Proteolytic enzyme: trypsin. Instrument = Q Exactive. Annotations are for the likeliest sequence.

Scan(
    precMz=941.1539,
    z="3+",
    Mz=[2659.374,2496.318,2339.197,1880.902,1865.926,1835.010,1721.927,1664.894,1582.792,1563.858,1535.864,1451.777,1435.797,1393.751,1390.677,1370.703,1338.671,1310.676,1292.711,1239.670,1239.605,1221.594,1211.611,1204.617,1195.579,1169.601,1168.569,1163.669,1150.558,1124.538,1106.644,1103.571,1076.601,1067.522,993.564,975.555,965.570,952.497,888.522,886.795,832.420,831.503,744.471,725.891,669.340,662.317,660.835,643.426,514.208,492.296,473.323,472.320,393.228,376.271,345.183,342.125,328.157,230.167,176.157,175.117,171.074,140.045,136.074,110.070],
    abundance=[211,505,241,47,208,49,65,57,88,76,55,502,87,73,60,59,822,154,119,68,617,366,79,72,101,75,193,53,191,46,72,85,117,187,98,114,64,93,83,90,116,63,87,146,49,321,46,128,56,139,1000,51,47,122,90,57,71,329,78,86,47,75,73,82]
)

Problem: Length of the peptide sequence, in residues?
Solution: Residue count: 22.

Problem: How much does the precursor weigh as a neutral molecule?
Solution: The m/z less the proton mass (1.00728), all multiplied by 3, is 2820.440 Da.

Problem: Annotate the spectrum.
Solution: 110.070 (Imm-H) | 136.074 (Imm-Y) | 230.167 (whole tag) | 342.125 (int PED) | 376.271 (y_1) | 393.228 (b_1) | 473.323 (y_2) | 492.296 (b_2) | 514.208 (int PEDTA) | 643.426 (y_4) | 660.835 (b_10-H2O^2) | 744.471 (y_5) | 831.503 (y_6) | 888.522 (y_7) | 952.497 (b_6) | 975.555 (y_8) | 1067.522 (b_7) | 1076.601 (y_9) | 1150.558 (b_8-H2O) | 1168.569 (b_8) | 1211.611 (a_9) | 1221.594 (b_9-H2O) | 1239.605 (b_9) | 1239.670 (y_10) | 1310.676 (a_10) | 1338.671 (b_10) | 1370.703 (y_11) | 1582.792 (b_12)

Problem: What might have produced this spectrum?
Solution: [TMT6plex]-YVPHPEDTAVIMYTSGSTGLPK[TMT6plex] (probable)

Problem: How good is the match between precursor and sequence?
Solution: Referenced to the computed m/z of 941.1664, the error is -13.3 ppm.